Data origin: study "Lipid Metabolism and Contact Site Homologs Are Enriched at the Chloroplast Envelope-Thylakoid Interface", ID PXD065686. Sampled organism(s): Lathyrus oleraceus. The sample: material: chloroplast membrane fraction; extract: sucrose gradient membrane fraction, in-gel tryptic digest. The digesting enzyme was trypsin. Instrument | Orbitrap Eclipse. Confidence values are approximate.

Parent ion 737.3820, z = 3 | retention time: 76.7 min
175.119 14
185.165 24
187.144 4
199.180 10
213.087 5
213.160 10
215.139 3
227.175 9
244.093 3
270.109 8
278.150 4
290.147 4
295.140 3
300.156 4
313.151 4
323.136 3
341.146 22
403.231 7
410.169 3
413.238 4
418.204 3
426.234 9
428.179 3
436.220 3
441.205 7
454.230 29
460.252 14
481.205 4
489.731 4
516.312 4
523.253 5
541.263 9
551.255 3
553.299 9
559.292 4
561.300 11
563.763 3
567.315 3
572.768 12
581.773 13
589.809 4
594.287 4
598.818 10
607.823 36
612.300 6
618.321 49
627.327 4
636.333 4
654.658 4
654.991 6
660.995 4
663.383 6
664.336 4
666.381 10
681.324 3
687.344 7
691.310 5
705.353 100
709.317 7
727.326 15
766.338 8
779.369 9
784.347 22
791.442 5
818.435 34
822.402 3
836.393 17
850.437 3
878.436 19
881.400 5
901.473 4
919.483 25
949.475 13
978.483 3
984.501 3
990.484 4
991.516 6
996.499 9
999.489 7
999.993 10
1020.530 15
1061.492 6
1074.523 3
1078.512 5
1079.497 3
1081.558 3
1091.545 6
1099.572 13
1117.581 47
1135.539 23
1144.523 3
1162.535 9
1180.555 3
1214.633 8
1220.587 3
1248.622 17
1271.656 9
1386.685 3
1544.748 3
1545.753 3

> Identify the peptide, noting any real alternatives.
VLPN(+0.98)GAISADGPPTTLSGTGIDR
Probability correct: 0.95

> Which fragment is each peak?
705.353 -> y7 | 618.321 -> y6 | 1117.581 -> y11 | 607.823 -> y12 2+ | 818.435 -> y8 | 454.230 -> internal PN(+0.98)GAI | 919.483 -> y9 | 185.165 -> a2 | 341.146 -> internal PN(+0.98)GA | 1020.530 -> y10 | 175.119 -> y1 | 460.252 -> y4 | 1099.572 -> y11-H2O | 561.300 -> y5 | 999.993 -> y21 2+ isotope | 598.818 -> y12-H2O 2+ | 666.381 -> b7 | 213.160 -> b2 | 553.299 -> b6 | 996.499 -> b11 | 1271.656 -> y13 | 541.263 -> internal PN(+0.98)GAIS | 270.109 -> internal PN(+0.98)G | 1214.633 -> y12 | 403.231 -> y3 | 687.344 -> y7-H2O | 999.489 -> y21 2+ | 213.087 -> internal PN(+0.98) | 990.484 -> y21-H2O 2+ | 187.144 -> internal TL-CO | 300.156 -> internal PTT | 290.147 -> y2 | 627.327 -> y13-H2O 2+ | 559.292 -> y11 2+ | 901.473 -> y9-H2O | 636.333 -> y13 2+ | 413.238 -> internal PTTL | 1545.753 -> y16 isotope | 978.483 -> b11-H2O | 1386.685 -> y14 | 1544.748 -> y16 | 215.139 -> internal TL | 244.093 -> internal N(+0.98)GA